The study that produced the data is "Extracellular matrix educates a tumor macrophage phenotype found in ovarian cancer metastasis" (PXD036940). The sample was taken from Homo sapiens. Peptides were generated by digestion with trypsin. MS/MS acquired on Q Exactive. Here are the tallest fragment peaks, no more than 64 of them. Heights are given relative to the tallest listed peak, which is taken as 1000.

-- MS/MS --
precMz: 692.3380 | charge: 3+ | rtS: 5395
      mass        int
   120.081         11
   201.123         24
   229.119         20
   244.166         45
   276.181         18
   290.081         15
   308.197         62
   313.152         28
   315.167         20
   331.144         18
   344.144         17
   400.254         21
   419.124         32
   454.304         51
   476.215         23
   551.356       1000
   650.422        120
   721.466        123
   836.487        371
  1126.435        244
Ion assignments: {"y2 +PK": 244.166, "y4 +PL": 454.304, "y5 +P": 551.356, "y5++": 276.181, "y6 +V": 650.422, "y7 +A": 721.466, "y8 +D": 836.487, "b10": 1126.435, "b4-H2O": 313.152, "b5-H2O": 476.215, "EV-CO internal": 201.123, "EV internal": 229.119, "C[Carbamidomethyl]E internal": 290.081, "PPL internal": 308.197, "EVD internal": 344.144, "C[Carbamidomethyl]EE internal": 419.124}
Proposed sequence: SGSVYC[Carbamidomethyl]EEVDIDAVPPLPK
Confidence in the match: 0.90
Modifications: carbamidomethylation on C6
Molecular formula: C91H143N21O32S
Calculated mass: 2073.9929 Da
Precursor mass error: -0.3 ppm
Explained intensity: 97%
Cleavages seen: 7 of 18
Source protein: Mimecan (OGN, P20774)
Residues: 101-119
Species: Homo sapiens
Precursor neutral mass: 2073.992 Da